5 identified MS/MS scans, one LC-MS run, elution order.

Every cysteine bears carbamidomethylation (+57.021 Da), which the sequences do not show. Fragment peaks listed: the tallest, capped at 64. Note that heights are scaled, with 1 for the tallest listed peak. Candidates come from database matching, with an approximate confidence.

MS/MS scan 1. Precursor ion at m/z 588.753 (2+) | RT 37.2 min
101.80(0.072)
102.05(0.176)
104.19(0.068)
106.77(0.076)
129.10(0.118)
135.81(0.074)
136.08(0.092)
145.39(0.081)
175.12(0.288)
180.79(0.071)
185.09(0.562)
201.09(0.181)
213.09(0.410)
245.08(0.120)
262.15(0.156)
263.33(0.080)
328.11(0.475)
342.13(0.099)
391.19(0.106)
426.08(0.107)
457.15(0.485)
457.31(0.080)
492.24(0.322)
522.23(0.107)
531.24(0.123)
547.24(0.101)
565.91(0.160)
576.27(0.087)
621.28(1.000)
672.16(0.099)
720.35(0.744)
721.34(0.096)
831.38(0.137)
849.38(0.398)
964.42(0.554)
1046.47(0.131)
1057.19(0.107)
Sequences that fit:
  DPDEVETESR | 0.99
PTMs: none | Observed mass: 1175.491 Da
Annotated peaks:
101.80(0.072) (unassigned)
102.05(0.176) (E immonium)
104.19(0.068) (unassigned)
106.77(0.076) (unassigned)
129.10(0.118) (unassigned)
135.81(0.074) (unassigned)
136.08(0.092) (unassigned)
145.39(0.081) (unassigned)
175.12(0.288) (y1)
180.79(0.071) (unassigned)
185.09(0.562) (a2)
201.09(0.181) (unassigned)
213.09(0.410) (b2)
245.08(0.120) (internal-DE)
262.15(0.156) (y2)
263.33(0.080) (unassigned)
328.11(0.475) (b3)
342.13(0.099) (internal-PDE)
391.19(0.106) (y3)
426.08(0.107) (unassigned)
457.15(0.485) (b4)
457.31(0.080) (unassigned)
492.24(0.322) (y4)
522.23(0.107) (y9-H2O^2+)
531.24(0.123) (y9^2+)
547.24(0.101) (unassigned)
565.91(0.160) (unassigned)
576.27(0.087) (unassigned)
621.28(1.000) (y5)
672.16(0.099) (unassigned)
720.35(0.744) (y6)
721.34(0.096) (unassigned)
831.38(0.137) (y7-H2O)
849.38(0.398) (y7)
964.42(0.554) (y8)
1046.47(0.131) (unassigned)
1057.19(0.107) (unassigned)

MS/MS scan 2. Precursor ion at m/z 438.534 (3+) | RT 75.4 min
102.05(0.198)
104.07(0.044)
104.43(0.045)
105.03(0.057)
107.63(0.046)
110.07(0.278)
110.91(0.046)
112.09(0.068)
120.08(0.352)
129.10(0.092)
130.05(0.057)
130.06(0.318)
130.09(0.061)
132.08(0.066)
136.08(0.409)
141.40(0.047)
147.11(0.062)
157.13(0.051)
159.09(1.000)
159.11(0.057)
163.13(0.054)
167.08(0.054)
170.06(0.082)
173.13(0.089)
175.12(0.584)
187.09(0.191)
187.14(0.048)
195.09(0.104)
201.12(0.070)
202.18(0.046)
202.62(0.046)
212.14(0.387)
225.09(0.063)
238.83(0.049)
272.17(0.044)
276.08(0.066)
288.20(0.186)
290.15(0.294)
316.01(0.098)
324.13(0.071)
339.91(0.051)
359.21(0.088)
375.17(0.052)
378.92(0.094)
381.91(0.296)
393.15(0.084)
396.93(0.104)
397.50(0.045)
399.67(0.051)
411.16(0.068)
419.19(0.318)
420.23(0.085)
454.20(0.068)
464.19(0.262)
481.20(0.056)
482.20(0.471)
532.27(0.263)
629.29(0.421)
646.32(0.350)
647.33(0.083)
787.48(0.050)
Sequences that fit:
  HGESAWNLEN(deam)R | 0.99
PTMs: deamidation on N10 | Observed mass: 1312.580 Da
Annotated peaks:
102.05(0.198) (E immonium)
104.07(0.044) (unassigned)
104.43(0.045) (unassigned)
105.03(0.057) (unassigned)
107.63(0.046) (unassigned)
110.07(0.278) (H immonium)
110.91(0.046) (unassigned)
112.09(0.068) (R-NH3 immonium)
120.08(0.352) (unassigned)
129.10(0.092) (unassigned)
130.05(0.057) (unassigned)
130.06(0.318) (unassigned)
130.09(0.061) (unassigned)
132.08(0.066) (unassigned)
136.08(0.409) (unassigned)
141.40(0.047) (unassigned)
147.11(0.062) (unassigned)
157.13(0.051) (unassigned)
159.09(1.000) (W immonium)
159.11(0.057) (unassigned)
163.13(0.054) (unassigned)
167.08(0.054) (unassigned)
170.06(0.082) (unassigned)
173.13(0.089) (unassigned)
175.12(0.584) (y1)
187.09(0.191) (unassigned)
187.14(0.048) (unassigned)
195.09(0.104) (b2)
201.12(0.070) (unassigned)
202.18(0.046) (unassigned)
202.62(0.046) (unassigned)
212.14(0.387) (unassigned)
225.09(0.063) (unassigned)
238.83(0.049) (unassigned)
272.17(0.044) (unassigned)
276.08(0.066) (unassigned)
288.20(0.186) (unassigned)
290.15(0.294) (y2)
316.01(0.098) (unassigned)
324.13(0.071) (b3)
339.91(0.051) (unassigned)
359.21(0.088) (unassigned)
375.17(0.052) (unassigned)
378.92(0.094) (unassigned)
381.91(0.296) (unassigned)
393.15(0.084) (b4-H2O)
396.93(0.104) (unassigned)
397.50(0.045) (unassigned)
399.67(0.051) (unassigned)
411.16(0.068) (b4)
419.19(0.318) (y3)
420.23(0.085) (unassigned)
454.20(0.068) (a5)
464.19(0.262) (b5-H2O)
481.20(0.056) (unassigned)
482.20(0.471) (b5)
532.27(0.263) (y4)
629.29(0.421) (y5-NH3)
646.32(0.350) (y5)
647.33(0.083) (unassigned)
787.48(0.050) (unassigned)

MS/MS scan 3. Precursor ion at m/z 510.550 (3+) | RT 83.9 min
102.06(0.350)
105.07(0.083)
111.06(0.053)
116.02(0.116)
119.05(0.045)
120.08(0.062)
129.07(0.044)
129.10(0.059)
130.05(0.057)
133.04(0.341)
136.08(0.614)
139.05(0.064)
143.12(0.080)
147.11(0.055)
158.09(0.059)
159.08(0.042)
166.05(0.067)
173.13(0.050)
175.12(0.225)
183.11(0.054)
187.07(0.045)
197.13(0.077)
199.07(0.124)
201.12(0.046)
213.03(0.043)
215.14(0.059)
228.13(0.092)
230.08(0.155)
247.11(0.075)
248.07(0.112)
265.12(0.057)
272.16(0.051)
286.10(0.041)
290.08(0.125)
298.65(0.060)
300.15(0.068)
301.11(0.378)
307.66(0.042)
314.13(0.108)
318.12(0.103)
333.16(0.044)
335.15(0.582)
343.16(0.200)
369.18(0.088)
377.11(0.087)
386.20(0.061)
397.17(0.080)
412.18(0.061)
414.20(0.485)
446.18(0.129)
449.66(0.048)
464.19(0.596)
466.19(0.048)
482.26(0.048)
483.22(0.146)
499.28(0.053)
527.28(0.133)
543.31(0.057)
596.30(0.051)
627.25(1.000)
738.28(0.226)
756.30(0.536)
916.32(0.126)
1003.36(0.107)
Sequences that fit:
  INDALSCEYECR | 0.99
PTMs: only the fixed ones | Observed mass: 1528.628 Da
Annotated peaks:
102.06(0.350) (E immonium)
105.07(0.083) (unassigned)
111.06(0.053) (unassigned)
116.02(0.116) (unassigned)
119.05(0.045) (unassigned)
120.08(0.062) (unassigned)
129.07(0.044) (unassigned)
129.10(0.059) (unassigned)
130.05(0.057) (unassigned)
133.04(0.341) (C(cam) immonium)
136.08(0.614) (Y immonium)
139.05(0.064) (unassigned)
143.12(0.080) (unassigned)
147.11(0.055) (unassigned)
158.09(0.059) (y1-NH3)
159.08(0.042) (internal-DA-CO)
166.05(0.067) (unassigned)
173.13(0.050) (internal-LS-CO)
175.12(0.225) (y1)
183.11(0.054) (internal-LS-H2O)
187.07(0.045) (internal-DA)
197.13(0.077) (unassigned)
199.07(0.124) (unassigned)
201.12(0.046) (internal-LS)
213.03(0.043) (unassigned)
215.14(0.059) (unassigned)
228.13(0.092) (b2)
230.08(0.155) (internal-ND)
247.11(0.075) (unassigned)
248.07(0.112) (internal-SC)
265.12(0.057) (unassigned)
272.16(0.051) (internal-ALS)
286.10(0.041) (unassigned)
290.08(0.125) (internal-CE)
298.65(0.060) (unassigned)
300.15(0.068) (internal-DAL)
301.11(0.378) (internal-NDA)
307.66(0.042) (unassigned)
314.13(0.108) (y4^2+)
318.12(0.103) (y2-NH3)
333.16(0.044) (unassigned)
335.15(0.582) (y2)
343.16(0.200) (b3)
369.18(0.088) (unassigned)
377.11(0.087) (internal-SCE)
386.20(0.061) (a4)
397.17(0.080) (b4-NH3)
412.18(0.061) (unassigned)
414.20(0.485) (b4)
446.18(0.129) (y3-H2O)
449.66(0.048) (y6-H2O^2+)
464.19(0.596) (y3)
466.19(0.048) (unassigned)
482.26(0.048) (unassigned)
483.22(0.146) (unassigned)
499.28(0.053) (unassigned)
527.28(0.133) (b5)
543.31(0.057) (unassigned)
596.30(0.051) (b6-H2O)
627.25(1.000) (y4)
738.28(0.226) (y5-H2O)
756.30(0.536) (y5)
916.32(0.126) (y6)
1003.36(0.107) (y7)

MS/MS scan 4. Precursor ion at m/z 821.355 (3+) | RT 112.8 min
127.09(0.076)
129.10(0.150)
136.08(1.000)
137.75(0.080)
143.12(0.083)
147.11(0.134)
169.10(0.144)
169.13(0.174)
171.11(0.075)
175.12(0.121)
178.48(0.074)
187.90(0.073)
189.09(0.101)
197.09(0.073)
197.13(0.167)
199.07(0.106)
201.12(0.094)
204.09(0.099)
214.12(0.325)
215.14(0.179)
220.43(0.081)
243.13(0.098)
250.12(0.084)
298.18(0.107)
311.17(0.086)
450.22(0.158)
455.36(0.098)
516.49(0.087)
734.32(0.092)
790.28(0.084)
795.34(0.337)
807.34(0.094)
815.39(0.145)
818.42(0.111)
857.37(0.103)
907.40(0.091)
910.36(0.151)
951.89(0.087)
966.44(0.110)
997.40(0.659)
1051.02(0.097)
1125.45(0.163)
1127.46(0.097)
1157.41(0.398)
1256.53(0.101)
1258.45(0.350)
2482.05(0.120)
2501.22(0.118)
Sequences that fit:
  VNPVTSLSENYTCSDSEESSEK | 0.90
PTMs: only the fixed ones | Observed mass: 2461.043 Da
Annotated peaks:
127.09(0.076) (unassigned)
129.10(0.150) (y1-H2O)
136.08(1.000) (Y immonium)
137.75(0.080) (unassigned)
143.12(0.083) (unassigned)
147.11(0.134) (y1)
169.10(0.144) (unassigned)
169.13(0.174) (internal-PV-CO)
171.11(0.075) (unassigned)
175.12(0.121) (unassigned)
178.48(0.074) (unassigned)
187.90(0.073) (unassigned)
189.09(0.101) (internal-TS)
197.09(0.073) (b2-NH3)
197.13(0.167) (internal-PV)
199.07(0.106) (unassigned)
201.12(0.094) (internal-VT)
204.09(0.099) (unassigned)
214.12(0.325) (b2)
215.14(0.179) (unassigned)
220.43(0.081) (unassigned)
243.13(0.098) (unassigned)
250.12(0.084) (unassigned)
298.18(0.107) (internal-PVT)
311.17(0.086) (b3)
450.22(0.158) (y4)
455.36(0.098) (unassigned)
516.49(0.087) (unassigned)
734.32(0.092) (unassigned)
790.28(0.084) (unassigned)
795.34(0.337) (y7)
807.34(0.094) (unassigned)
815.39(0.145) (unassigned)
818.42(0.111) (unassigned)
857.37(0.103) (unassigned)
907.40(0.091) (unassigned)
910.36(0.151) (y8)
951.89(0.087) (unassigned)
966.44(0.110) (unassigned)
997.40(0.659) (y9)
1051.02(0.097) (unassigned)
1125.45(0.163) (unassigned)
1127.46(0.097) (unassigned)
1157.41(0.398) (y10)
1256.53(0.101) (unassigned)
1258.45(0.350) (unassigned)
2482.05(0.120) (unassigned)
2501.22(0.118) (unassigned)

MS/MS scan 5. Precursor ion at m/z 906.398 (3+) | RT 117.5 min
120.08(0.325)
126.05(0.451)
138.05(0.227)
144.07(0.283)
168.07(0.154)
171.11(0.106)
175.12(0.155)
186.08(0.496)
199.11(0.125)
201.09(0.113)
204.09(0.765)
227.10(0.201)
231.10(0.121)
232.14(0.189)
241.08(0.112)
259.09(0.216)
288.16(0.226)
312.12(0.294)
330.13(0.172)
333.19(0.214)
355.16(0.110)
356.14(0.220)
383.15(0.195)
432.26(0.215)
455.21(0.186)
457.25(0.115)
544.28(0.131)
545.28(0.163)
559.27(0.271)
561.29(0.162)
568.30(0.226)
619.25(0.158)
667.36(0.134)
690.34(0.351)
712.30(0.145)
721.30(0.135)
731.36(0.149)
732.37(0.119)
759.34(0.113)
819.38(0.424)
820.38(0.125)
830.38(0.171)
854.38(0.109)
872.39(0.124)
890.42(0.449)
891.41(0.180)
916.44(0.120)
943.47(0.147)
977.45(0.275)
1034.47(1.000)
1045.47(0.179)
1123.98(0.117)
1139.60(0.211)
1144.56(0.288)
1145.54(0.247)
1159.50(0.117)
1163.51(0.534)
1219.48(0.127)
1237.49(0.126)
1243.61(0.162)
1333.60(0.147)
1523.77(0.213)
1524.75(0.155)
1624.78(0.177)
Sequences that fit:
  EEAAAGEHAGGQEFGLEGSAEEEVTGR | 0.99
PTMs: none | Observed mass: 2716.172 Da
Annotated peaks:
120.08(0.325) (F immonium)
126.05(0.451) (unassigned)
138.05(0.227) (unassigned)
144.07(0.283) (unassigned)
168.07(0.154) (unassigned)
171.11(0.106) (internal-GL)
175.12(0.155) (y1)
186.08(0.496) (unassigned)
199.11(0.125) (unassigned)
201.09(0.113) (internal-EA)
204.09(0.765) (unassigned)
227.10(0.201) (unassigned)
231.10(0.121) (a2)
232.14(0.189) (y2)
241.08(0.112) (b2-H2O)
259.09(0.216) (b2)
288.16(0.226) (unassigned)
312.12(0.294) (b3-H2O)
330.13(0.172) (b3)
333.19(0.214) (y3)
355.16(0.110) (unassigned)
356.14(0.220) (unassigned)
383.15(0.195) (b4-H2O)
432.26(0.215) (y4)
455.21(0.186) (unassigned)
457.25(0.115) (unassigned)
544.28(0.131) (y5-NH3)
545.28(0.163) (unassigned)
559.27(0.271) (unassigned)
561.29(0.162) (y5)
568.30(0.226) (unassigned)
619.25(0.158) (b13^2+)
667.36(0.134) (unassigned)
690.34(0.351) (y6)
712.30(0.145) (b15-H2O^2+)
721.30(0.135) (b15^2+)
731.36(0.149) (unassigned)
732.37(0.119) (unassigned)
759.34(0.113) (unassigned)
819.38(0.424) (y7)
820.38(0.125) (y25^3+)
830.38(0.171) (unassigned)
854.38(0.109) (unassigned)
872.39(0.124) (unassigned)
890.42(0.449) (y8)
891.41(0.180) (unassigned)
916.44(0.120) (unassigned)
943.47(0.147) (unassigned)
977.45(0.275) (y9)
1034.47(1.000) (y10)
1045.47(0.179) (unassigned)
1123.98(0.117) (unassigned)
1139.60(0.211) (unassigned)
1144.56(0.288) (unassigned)
1145.54(0.247) (unassigned)
1159.50(0.117) (unassigned)
1163.51(0.534) (y11)
1219.48(0.127) (b13-H2O)
1237.49(0.126) (b13)
1243.61(0.162) (unassigned)
1333.60(0.147) (y13)
1523.77(0.213) (unassigned)
1524.75(0.155) (unassigned)
1624.78(0.177) (unassigned)

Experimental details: The sample derives from Homo sapiens. The sample: material: colorectal tissue, microdissected cells (FFPE); clinical group: normal mucosa. The digesting enzyme was trypsin. How were the ions fragmented? By HCD.